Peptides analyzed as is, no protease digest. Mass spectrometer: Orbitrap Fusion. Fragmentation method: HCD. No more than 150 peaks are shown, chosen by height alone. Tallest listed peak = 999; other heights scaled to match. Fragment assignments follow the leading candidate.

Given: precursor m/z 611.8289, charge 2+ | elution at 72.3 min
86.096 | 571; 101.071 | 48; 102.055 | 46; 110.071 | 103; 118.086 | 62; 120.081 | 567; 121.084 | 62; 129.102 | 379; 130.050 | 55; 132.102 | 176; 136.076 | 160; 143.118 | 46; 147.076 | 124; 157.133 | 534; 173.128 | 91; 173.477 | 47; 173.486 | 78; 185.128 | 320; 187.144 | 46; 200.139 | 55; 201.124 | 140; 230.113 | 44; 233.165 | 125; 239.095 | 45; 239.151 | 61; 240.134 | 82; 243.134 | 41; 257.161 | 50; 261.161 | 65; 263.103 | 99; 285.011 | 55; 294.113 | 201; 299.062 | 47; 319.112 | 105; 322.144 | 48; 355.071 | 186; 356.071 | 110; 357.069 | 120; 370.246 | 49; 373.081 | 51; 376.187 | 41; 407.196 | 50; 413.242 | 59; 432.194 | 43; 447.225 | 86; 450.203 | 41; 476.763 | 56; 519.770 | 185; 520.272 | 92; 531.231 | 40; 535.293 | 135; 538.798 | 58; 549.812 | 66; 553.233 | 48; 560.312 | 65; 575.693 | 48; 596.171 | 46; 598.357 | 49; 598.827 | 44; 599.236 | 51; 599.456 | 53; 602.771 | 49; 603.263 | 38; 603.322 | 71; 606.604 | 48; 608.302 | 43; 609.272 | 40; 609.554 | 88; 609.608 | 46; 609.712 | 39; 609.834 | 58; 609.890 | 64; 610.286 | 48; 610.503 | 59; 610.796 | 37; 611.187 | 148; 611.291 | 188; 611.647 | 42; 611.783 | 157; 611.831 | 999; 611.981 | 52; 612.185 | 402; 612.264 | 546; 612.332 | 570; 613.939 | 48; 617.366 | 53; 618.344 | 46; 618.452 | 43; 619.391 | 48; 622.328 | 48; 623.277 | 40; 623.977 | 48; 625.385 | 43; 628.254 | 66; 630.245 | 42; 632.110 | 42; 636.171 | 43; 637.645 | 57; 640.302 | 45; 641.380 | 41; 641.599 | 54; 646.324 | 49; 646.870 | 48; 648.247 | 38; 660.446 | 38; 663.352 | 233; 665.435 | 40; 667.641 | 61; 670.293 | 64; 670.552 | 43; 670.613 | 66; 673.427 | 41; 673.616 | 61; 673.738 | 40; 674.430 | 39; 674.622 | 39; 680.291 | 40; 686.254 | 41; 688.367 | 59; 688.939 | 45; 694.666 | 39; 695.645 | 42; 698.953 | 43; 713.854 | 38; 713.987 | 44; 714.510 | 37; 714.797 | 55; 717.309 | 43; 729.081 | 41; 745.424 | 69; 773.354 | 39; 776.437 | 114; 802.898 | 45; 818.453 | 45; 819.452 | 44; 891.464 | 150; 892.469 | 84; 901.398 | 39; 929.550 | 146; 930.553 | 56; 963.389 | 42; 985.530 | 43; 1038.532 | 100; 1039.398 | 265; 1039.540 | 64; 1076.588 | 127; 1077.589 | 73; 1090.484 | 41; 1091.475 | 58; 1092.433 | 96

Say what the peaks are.
y1 +Q	147.076
y2 +M[+15.9949]	294.113
y3 +I	407.196
y4 +K	535.293
y5 +Q	663.352
y6 +I	776.437
y7 +D	891.464
y8 +F	1038.532
y8 2+	519.770
b2 +AL	185.128
b4 +FD	447.225
b5 +I	560.312
b6 +Q	688.367
b8 +KI	929.550
b9 +M[+15.9949]	1076.588
b9 2+	538.798
y1-NH3	130.050
y2-CH4SO	230.113
y5-NH3	646.324
a2	157.133
precursor-NH3 2+	603.322
precursor 2+	611.831
int LF-CO	233.165
int QK	257.161
int LF	261.161
int FD	263.103
int IQK	370.246
int LFD	376.187
Imm-L/I	86.096
Imm-Q	101.071
Imm-F	120.081
Imm-F M+1	121.084
y8 2+ M+1	520.272
y7 M+1	892.469
b8 M+1	930.553
y8 M+1	1039.540
b9 M+1	1077.589

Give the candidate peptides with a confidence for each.
ALFDIQKIM[+15.9949]Q (99%)

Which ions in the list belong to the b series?
b2, b4, b5, b6, b8 and b9.

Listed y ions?
y1, y2, y3, y4, y5, y6, y7 and y8.

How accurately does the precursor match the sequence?
m/z calculated: 611.8286. Resulting error: +0.4 ppm.